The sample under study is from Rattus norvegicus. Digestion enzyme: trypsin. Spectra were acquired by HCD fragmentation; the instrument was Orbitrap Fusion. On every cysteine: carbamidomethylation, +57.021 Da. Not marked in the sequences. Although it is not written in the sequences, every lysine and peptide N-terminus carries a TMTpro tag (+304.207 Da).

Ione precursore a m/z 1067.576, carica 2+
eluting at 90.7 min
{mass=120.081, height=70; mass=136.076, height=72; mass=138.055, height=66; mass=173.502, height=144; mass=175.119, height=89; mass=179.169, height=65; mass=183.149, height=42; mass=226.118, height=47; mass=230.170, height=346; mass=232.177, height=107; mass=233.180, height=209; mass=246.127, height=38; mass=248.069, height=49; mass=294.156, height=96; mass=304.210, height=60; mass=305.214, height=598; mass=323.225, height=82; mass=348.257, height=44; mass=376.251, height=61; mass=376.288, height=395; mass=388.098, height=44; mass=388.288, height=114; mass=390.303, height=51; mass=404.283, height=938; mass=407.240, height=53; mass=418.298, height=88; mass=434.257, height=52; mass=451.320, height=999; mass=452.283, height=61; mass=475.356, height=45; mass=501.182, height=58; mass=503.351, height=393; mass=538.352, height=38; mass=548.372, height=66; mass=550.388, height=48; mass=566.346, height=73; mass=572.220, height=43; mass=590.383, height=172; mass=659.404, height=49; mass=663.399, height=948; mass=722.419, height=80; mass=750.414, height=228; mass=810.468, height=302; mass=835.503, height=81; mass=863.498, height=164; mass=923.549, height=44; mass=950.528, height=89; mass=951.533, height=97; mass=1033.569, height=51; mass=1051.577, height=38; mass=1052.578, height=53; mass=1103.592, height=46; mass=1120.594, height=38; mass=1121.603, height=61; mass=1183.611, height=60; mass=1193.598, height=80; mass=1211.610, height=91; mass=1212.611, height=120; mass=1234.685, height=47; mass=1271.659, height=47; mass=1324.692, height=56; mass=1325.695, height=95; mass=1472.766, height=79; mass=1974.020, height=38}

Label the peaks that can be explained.
451.320,y1 +K
566.346,y2 +D
663.399,y3 +P
810.468,y4 +F
923.549,y5 +I
1271.659,y8 +STC
404.283,b1 +V
503.351,b2 +V
590.383,b3 +S
750.414,b4 +C
863.498,b5 +L
950.528,b6 +S
1051.577,b7 +T
1211.610,b8 +C
1324.692,b9 +I
1033.569,b7-H2O
1193.598,b8-H2O
376.288,a1
475.356,a2
722.419,a4
835.503,a5
1183.611,a8
248.069,SC internal
120.081,immonium F
305.214,intact tag
951.533,b6 isotope
1212.611,b8 isotope

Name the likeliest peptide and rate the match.
VVSCLSTCIFPDK - near certain

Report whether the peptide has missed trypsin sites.
There are none.

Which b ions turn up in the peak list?
b1, b2, b3, b4, b5, b6, b7, b8 and b9.